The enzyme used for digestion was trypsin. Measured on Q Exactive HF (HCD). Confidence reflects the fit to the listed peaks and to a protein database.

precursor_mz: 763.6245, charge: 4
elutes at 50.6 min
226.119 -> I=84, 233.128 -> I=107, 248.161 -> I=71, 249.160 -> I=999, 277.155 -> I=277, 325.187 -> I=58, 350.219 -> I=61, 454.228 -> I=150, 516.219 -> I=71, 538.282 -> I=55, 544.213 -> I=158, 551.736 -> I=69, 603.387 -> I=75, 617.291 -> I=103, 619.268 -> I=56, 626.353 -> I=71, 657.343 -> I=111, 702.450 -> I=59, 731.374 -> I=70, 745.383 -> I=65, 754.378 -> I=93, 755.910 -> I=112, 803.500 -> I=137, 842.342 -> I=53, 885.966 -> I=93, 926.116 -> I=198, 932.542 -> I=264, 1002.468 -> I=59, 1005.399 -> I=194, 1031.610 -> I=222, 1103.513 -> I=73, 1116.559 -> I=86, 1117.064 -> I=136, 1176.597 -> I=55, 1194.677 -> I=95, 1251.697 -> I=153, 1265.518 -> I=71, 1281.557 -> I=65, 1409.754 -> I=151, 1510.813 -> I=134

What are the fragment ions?
248.161	y2
603.387	y5
702.450	y6
803.500	y7
932.542	y8
1031.610	y9
1194.677	y10
1251.697	y11
626.353	y11++
1409.754	y13
1510.813	y14
755.910	y14++
885.966	y16++
1116.559	y20++
277.155	b2
1281.557	b11
249.160	a2
1117.064	y20++ M+1

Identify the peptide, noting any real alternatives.
YLYGEGHPYSNPYTGTGYVETVNKLTK
Chance of being right: 99%

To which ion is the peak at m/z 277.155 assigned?
The m/z 277.155 peak is b2, meaning the first 2 residues (YL), charge 1+.

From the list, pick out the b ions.
b2 and b11.

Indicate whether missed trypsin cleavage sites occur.
Number missed: 1, directly after K24.